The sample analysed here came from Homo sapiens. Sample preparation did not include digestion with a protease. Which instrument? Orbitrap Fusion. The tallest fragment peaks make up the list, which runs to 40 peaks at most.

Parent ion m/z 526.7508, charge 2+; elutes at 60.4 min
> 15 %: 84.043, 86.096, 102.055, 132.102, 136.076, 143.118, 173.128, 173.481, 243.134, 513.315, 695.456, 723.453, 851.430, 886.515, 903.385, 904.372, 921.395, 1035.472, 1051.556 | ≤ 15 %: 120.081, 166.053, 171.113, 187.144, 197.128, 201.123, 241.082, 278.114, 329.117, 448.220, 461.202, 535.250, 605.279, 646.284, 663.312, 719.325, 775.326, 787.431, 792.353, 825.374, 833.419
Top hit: GLYNSQEEL
Est. probability: 0.99
PTMs: none | Theoretical neutral mass: 1051.4822 Da | Precursor mass error: +4.6 ppm | Cleavages seen: 7 of 8 | Protein: Molecular chaperone MKKS (MKKS, Q9NPJ1) | Taxon: Homo sapiens | Measured neutral mass: 1051.487 Da | Order taken from the database: G1-L2
Matched peaks: 132.102 is y1 | 605.279 is y5 | 719.325 is y6 | 171.113 is b2 | 448.220 is b4 | 535.250 is b5 | 663.312 is b6 | 792.353 is b7 | 921.395 is b8 | 243.134 is y2-H2O | 646.284 is b6-NH3 | 775.326 is b7-NH3 | 903.385 is b8-H2O | 904.372 is b8-NH3 | 143.118 is a2 | 278.114 is YN internal | 84.043 is imm(E-H2O) | 86.096 is imm(L/I) | 102.055 is imm(E) | 136.076 is imm(Y)